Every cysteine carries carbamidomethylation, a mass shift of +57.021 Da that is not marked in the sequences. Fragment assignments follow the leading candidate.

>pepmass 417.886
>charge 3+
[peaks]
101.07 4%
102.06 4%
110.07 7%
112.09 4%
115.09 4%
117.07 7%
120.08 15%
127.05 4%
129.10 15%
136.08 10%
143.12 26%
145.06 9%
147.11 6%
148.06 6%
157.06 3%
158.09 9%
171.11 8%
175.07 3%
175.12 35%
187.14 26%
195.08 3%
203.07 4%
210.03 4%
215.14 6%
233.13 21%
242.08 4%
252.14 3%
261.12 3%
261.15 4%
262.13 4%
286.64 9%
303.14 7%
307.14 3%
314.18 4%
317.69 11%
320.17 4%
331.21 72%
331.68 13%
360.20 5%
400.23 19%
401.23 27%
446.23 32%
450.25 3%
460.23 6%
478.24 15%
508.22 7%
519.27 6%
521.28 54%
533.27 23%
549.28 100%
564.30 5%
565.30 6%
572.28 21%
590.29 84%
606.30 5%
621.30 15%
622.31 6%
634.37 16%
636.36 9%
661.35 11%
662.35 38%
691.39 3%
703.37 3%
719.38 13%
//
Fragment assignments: 175.12 -> y1 | 331.21 -> y3 | 446.23 -> y4 | 533.27 -> y5 | 590.29 -> y6 | 703.37 -> y7 | 320.17 -> b2 | 478.24 -> b4 | 549.28 -> b5 | 719.38 -> b7 | 360.20 -> b7++ | 158.09 -> y1-NH3 | 314.18 -> y3-NH3 | 572.28 -> y6-H2O | 286.64 -> y6-H2O++ | 303.14 -> b2-NH3 | 460.23 -> b4-H2O | 450.25 -> a4 | 521.28 -> a5 | 691.39 -> a7 | 117.07 -> int(GS-CO) | 127.05 -> int(GS-H2O) | 143.12 -> int(LG-CO) | 145.06 -> int(GS) | 171.11 -> int(LG) | 175.07 -> int(SD-CO) | 203.07 -> int(SD) | 112.09 -> imm(R-NH3) | 136.08 -> imm(Y)
ID: YRASALGSDGVR [firm]
Mods: none | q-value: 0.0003 | Protein match: Isoform 3 of Unconventional myosin-Ic (Myo1c, Q9WTI7-3) | Species: Mus musculus | Neutral mass: 1250.636 Da

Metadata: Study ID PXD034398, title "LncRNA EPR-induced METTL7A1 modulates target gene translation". Biological source: Mus musculus. The protein sample was treated with trypsin for digestion. The mass spectrometer was Q Exactive.